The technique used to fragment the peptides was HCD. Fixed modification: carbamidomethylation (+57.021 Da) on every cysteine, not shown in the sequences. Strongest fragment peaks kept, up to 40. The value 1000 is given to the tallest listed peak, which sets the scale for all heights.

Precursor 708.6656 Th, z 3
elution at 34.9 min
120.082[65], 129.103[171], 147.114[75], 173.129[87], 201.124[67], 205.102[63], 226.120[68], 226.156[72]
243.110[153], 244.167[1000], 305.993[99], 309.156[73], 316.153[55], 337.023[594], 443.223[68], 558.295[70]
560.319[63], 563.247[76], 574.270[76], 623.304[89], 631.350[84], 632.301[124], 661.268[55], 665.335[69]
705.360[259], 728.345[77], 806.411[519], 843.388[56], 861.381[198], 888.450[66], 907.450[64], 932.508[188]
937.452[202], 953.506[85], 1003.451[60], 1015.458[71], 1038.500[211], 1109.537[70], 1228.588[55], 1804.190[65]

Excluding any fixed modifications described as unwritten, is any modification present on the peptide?
No modifications to list.

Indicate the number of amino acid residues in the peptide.
The peptide is 20 residues long.

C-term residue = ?
Lysine (K).

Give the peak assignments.
244.167 -> y2+, 806.411 -> y7+, 705.360 -> y6+, 1038.500 -> y9+, 937.452 -> y8+, 861.381 -> b8+, 129.103 -> y1-H2O+, 243.110 -> int(NQ), 623.304 -> y12-H2O++, 173.129 -> a2+, 728.345 -> b7-H2O+, 574.270 -> b5+, 147.114 -> y1+, 226.156 -> y2-H2O+, 1015.458 -> b10+, 558.295 -> y5+, 1109.537 -> y10+, 443.223 -> b4+, 226.120 -> int(PGA), 201.124 -> b2+, 120.082 -> imm(F)

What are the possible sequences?
#1 VTNQMTADPGATMTFQADPK | 0.99

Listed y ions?
y1, y2, y5, y6, y7, y8, y9 and y10.

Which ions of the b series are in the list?
b2, b4, b5, b8 and b10.

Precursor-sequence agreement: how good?
Compared with the calculated m/z (708.6627), the error amounts to +4.1 ppm.

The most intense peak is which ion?
m/z: 244.167 | Ion: y2+ | Description: the last 2 residues (PK), charge 1+